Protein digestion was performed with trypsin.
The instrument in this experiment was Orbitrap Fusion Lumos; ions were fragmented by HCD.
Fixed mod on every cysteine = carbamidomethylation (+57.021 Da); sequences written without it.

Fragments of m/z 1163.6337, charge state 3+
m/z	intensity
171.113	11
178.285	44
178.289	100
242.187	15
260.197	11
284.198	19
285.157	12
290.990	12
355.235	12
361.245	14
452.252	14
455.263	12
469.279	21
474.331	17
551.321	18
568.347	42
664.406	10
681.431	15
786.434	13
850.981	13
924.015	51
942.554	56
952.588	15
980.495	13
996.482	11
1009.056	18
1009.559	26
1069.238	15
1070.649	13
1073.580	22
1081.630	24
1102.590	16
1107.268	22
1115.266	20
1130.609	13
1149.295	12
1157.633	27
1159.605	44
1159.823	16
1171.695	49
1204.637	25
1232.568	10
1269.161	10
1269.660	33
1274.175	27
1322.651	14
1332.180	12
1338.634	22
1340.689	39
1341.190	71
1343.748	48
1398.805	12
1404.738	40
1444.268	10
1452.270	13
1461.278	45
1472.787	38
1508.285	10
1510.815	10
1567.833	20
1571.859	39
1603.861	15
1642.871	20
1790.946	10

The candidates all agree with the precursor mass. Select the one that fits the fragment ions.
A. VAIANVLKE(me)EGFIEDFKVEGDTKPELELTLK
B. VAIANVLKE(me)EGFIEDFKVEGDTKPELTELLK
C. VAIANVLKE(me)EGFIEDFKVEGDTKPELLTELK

Candidate A. Matched b and y ion counts: 34 for A, 31 for B and 31 for C.

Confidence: probable
Peaks accounted for: 171.113 [b2] | 242.187 [y2-H2O] | 260.197 [y2] | 284.198 [b3] | 285.157 [ANV internal] | 355.235 [b4] | 361.245 [y3] | 452.252 [b5-NH3] | 469.279 [b5] | 474.331 [y4] | 551.321 [b6-NH3] | 568.347 [b6] | 664.406 [b7-NH3] | 681.431 [b7] | 786.434 [y14²⁺] | 924.015 [y16²⁺] | 942.554 [y8] | 952.588 [b9] | 1009.056 [b18²⁺] | 1009.559 [b18²⁺ 13C] | 1069.238 [y28³⁺] | 1070.649 [y9] | 1073.580 [b19²⁺] | 1081.630 [b10] | 1102.590 [y19²⁺] | 1130.609 [y30³⁺] | 1157.633 [parent-H2O³⁺] | 1159.605 [b21²⁺] | 1171.695 [y10] | 1204.637 [y21²⁺] | 1269.161 [y22²⁺] | 1274.175 [b23²⁺] | 1332.180 [y23-NH3²⁺] | 1340.689 [y23²⁺] | 1341.190 [y23²⁺ 13C] | 1343.748 [y12] | 1398.805 [b13] | 1404.738 [y24²⁺] | 1452.270 [y25-H2O²⁺] | 1461.278 [y25²⁺] | 1472.787 [y13] | 1508.285 [b27²⁺] | 1510.815 [y26²⁺] | 1567.833 [y27²⁺] | 1571.859 [y14] | 1642.871 [b15]